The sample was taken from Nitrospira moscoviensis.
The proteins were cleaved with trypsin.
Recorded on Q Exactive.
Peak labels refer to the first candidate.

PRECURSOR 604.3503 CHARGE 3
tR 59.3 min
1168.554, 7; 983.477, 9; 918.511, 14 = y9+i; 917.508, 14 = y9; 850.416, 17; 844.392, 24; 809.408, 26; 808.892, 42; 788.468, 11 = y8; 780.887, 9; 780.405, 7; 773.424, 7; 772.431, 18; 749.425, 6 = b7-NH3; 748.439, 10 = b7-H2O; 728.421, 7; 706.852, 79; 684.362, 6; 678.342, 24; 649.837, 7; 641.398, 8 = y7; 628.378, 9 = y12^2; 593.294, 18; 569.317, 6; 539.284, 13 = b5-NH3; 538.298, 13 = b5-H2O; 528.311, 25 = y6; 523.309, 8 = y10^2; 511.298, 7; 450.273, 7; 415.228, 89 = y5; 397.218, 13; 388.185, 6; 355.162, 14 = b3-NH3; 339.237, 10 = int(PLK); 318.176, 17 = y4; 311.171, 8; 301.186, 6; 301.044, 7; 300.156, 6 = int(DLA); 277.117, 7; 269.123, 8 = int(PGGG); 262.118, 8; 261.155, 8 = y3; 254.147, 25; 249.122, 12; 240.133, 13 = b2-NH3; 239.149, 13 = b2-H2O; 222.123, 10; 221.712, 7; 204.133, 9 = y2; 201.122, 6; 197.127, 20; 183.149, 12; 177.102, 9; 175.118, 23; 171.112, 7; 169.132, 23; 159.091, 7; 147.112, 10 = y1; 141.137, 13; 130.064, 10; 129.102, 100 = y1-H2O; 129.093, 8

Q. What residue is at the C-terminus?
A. The residue is lysine (K).

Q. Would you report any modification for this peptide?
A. No, there is none to report.

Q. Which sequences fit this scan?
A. QKDLAPLKEFILPGGGK, 99%

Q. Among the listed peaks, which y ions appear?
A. y1, y2, y3, y4, y5, y6, y7, y8, y9, y10 and y12.

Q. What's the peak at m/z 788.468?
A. m/z 788.468: y8, the last 8 residues (FILPGGGK), charge 1+.

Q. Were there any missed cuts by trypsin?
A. Number missed: 2, directly after K2 and K8.